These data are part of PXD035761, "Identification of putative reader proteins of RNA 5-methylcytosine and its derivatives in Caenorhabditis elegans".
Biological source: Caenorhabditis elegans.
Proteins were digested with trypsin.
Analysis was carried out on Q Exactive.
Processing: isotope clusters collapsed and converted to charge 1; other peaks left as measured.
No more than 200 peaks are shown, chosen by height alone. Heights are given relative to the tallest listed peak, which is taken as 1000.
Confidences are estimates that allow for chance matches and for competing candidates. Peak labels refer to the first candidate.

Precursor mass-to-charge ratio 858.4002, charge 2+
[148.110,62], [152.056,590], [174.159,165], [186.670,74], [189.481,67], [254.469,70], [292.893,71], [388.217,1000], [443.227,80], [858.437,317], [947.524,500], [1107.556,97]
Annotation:
388.217  y4
947.524  y9
1107.556  y10
Putative IDs:
#1 SDASFTC[Carbamidomethyl]PIYSVPGSK (confidence 0.60)
#2 something else (confidence 0.40)